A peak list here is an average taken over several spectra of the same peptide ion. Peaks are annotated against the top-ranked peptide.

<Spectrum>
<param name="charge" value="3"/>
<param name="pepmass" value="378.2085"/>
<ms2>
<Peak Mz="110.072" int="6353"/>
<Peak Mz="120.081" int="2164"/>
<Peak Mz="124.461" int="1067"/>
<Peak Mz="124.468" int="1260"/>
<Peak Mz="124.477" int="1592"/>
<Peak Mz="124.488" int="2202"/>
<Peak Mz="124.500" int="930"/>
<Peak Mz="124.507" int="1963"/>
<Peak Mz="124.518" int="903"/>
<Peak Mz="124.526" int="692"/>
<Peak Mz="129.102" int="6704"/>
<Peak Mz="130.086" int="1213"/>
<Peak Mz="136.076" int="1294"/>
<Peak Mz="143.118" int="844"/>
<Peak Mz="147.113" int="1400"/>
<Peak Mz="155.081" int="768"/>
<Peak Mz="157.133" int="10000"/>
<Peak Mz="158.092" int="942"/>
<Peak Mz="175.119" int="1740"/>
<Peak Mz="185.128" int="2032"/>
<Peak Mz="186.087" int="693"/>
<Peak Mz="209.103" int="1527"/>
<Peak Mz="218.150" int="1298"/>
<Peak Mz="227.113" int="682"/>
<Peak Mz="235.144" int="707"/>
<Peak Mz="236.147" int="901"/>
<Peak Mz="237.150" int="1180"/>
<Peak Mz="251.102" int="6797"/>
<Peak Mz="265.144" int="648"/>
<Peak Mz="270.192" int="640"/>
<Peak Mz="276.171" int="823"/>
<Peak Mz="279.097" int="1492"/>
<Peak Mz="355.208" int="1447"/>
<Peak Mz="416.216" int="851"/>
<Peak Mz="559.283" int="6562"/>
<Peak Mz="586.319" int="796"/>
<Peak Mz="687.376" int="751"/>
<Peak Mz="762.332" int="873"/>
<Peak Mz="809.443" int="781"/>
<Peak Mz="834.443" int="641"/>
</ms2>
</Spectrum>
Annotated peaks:
y5 559.283
F immonium 120.081
y1 175.119
y1-NH3 158.092
y6 687.376
y7 834.443
Peptide: INAFKPTADR
How sure: 90%
Alternatives: none
Modifications: none
Elemental formula: C50H81N15O15
Share of listed intensity explained: 17%
Bond coverage: 4 of 9
From protein: Glucosamine-6-phosphate deaminase (nagB, P0A759)
Residues: 24-33
Species: Escherichia coli

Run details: Sample origin: Escherichia coli. Which fragmentation method? HCD.